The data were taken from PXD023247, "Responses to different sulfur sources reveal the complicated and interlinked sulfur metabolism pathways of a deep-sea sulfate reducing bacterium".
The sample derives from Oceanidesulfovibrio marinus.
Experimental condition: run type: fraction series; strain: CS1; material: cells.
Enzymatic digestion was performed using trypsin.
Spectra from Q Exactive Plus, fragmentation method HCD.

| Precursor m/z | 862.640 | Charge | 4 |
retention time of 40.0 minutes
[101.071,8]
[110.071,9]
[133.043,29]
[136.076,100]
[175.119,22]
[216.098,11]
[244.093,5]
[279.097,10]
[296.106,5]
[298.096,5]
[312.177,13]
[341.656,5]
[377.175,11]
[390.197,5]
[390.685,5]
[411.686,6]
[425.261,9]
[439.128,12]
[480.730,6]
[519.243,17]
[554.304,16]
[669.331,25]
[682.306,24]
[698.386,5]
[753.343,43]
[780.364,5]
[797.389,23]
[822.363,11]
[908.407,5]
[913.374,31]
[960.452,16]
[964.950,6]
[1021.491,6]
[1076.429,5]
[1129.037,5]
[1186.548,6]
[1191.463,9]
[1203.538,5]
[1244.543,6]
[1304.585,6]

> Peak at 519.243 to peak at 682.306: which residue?
gap=163.063; residue=tyrosine (Y); residue mass=163.063

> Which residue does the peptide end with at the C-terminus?
It is arginine (R).

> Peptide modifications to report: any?
Yes, modified as follows: a TMT 6/10/11-plex tag on the N-terminus, carbamidomethylation on C1, carbamidomethylation on C5 and carbamidomethylation on C12.

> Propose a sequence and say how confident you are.
[+229.1629]-C[+57.0215]EYAC[+57.0215]YDSQLLC[+57.0215]HTLTNEYQDELHR (prob. 0.99)

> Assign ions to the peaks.
ion	m/z
y1	175.12
y2	312.18
y3	425.26
y4	554.30
y5	669.33
y6	797.39
y7	960.45
y7++	480.73
y9	1203.54
y10	1304.59
y14++	908.41
y15++	964.95
y16++	1021.49
y18++	1129.04
y19++	1186.55
b1	390.20
b2	519.24
b3	682.31
b4	753.34
b5	913.37
b6	1076.43
b7	1191.46
b18++	1244.54
y6-NH3	780.36
y6-NH3++	390.69
internal SQ	216.10
internal NE	244.09
internal YD	279.10
internal C[+57.0215]H	298.10
internal C[+57.0215]YD	439.13
imm(Q)	101.07
imm(H)	110.07
imm(C(cam))	133.04
imm(Y)	136.08

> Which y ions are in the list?
y1, y2, y3, y4, y5, y6, y7, y9, y10, y14, y15, y16, y18 and y19.

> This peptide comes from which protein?
Dissimilatory-type sulfite reductase subunit alpha (dsrA, A0A6P1ZMT0), residues 183 to 207.

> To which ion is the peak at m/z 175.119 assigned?
The ion y1 accounts for m/z 175.119: the last residue (R), charge 1+.